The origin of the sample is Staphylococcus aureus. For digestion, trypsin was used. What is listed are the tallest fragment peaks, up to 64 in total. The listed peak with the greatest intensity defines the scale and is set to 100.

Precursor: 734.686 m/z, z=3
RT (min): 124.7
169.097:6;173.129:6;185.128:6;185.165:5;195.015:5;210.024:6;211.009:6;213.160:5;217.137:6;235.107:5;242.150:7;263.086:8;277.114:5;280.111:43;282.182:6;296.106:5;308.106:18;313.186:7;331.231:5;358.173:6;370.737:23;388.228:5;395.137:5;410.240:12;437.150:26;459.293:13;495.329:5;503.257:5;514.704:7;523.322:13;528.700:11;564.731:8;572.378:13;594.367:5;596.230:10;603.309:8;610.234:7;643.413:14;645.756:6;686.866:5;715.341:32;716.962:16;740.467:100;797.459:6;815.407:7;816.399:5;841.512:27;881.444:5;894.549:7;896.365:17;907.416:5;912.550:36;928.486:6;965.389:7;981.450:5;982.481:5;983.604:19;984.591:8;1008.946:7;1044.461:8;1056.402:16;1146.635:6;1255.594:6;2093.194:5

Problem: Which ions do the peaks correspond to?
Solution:
331.231 → y3
459.293 → y4
572.378 → y5
643.413 → y6
740.467 → y7
370.737 → y7(2+)
841.512 → y8
912.550 → y9
983.604 → y10
1146.635 → y11
308.106 → b2
437.150 → b3
896.365 → b7
1056.402 → b8
528.700 → b8(2+)
610.234 → b9(2+)
645.756 → b10(2+)
894.549 → y9-H2O
280.111 → a2
169.097 → PA internal
185.128 → AI internal
235.107 → YA internal
242.150 → IQ internal
282.182 → PAI internal
313.186 → AIQ internal
395.137 → AC[Carbamidomethyl]Y internal
410.240 → PAIQ internal
523.322 → PAIQL internal

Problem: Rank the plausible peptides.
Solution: C[Carbamidomethyl]FEMKEAC[Carbamidomethyl]YAATPAIQLAK
Match confidence: secure, 99%

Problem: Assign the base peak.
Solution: The signal at m/z 740.467 is annotated y7: the last 7 residues (PAIQLAK), charge 1+.

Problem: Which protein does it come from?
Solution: Hydroxymethylglutaryl-CoA synthase (mvaS, A0A380DX60), residues 104 to 122; number of other genes with the same peptide: 2.

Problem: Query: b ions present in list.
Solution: b2, b3, b7, b8, b9 and b10.

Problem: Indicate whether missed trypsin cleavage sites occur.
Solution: missed=1; after K5.